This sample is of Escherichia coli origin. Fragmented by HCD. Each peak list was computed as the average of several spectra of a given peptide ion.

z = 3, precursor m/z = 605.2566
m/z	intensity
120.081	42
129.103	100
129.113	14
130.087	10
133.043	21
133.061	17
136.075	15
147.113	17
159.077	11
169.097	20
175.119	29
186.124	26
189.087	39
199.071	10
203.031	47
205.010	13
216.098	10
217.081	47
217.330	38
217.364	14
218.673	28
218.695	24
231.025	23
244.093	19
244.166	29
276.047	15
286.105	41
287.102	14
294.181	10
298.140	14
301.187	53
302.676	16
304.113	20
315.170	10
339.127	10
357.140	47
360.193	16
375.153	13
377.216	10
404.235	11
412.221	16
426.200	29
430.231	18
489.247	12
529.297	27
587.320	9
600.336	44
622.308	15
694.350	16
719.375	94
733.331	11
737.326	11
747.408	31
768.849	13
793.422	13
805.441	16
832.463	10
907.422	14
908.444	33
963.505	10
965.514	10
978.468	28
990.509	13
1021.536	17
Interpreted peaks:
- y1 +K, 147.113
- y2 +P, 244.166
- y3 +G, 301.187
- y4 +E, 430.231
- y5 +V, 529.297
- y6 +A, 600.336
- y7 +F, 747.408
- y8 +C(cam), 907.422
- y9 +A, 978.468
- y13++, 733.331
- y14++ +A, 768.849
- y1-H2O, 129.103
- y1-NH3, 130.087
- y4-H2O, 412.221
- F immonium, 120.081
- C(cam) immonium, 133.043
Putative peptide: CCAADDKEAC(cam)FAVEGPK [0.99]
PTMs: carbamidomethylation on C10; Elemental formula: C74H116N20O27S3; Matched intensity: 32%; Residues whose order the peaks leave open: C1-A3, D5-E8